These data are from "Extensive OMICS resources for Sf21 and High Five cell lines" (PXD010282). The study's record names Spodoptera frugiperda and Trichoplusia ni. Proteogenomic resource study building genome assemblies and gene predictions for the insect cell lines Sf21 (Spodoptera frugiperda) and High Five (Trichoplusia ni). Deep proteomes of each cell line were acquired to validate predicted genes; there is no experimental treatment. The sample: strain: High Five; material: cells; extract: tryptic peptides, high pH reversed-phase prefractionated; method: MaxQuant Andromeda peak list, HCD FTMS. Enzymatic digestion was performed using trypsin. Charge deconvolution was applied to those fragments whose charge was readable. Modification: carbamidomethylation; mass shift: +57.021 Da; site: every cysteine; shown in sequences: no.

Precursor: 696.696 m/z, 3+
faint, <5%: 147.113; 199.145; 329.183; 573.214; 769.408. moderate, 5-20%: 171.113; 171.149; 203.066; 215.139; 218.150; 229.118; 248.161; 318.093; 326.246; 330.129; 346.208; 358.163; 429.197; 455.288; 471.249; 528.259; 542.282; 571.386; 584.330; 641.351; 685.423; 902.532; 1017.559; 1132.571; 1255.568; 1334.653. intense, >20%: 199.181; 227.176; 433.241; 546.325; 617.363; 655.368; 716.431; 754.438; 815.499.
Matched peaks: 147.113 is y1 | 218.150 is y2 | 346.208 is y3 | 433.241 is y4 | 546.325 is y5 | 617.363 is y6 | 716.431 is y7 | 815.499 is y8 | 902.532 is y9 | 1017.559 is y10 | 1334.653 is y13 | 227.176 is b2 | 326.246 is b3 | 455.288 is b4 | 584.330 is b5 | 655.368 is b6 | 754.438 is b7 | 329.183 is y3-17 | 1255.568 is b12-18 | 199.181 is a2 | 171.113 is internal AV | 171.149 is internal VV-28 | 199.145 is internal VV | 203.066 is internal SD | 229.118 is internal VE | 318.093 is internal SDD | 330.129 is internal EEA | 358.163 is internal VEE | 429.197 is internal VEEA | 471.249 is internal IVEE
Putative IDs:
1) LIVEEAVSDDN[Deamidated]SVVALSQAK (confidence 0.98)
Calculated mass: 2087.0634 Da
Intensity explained: 89%
Backbone bonds with an ion: 16 of 19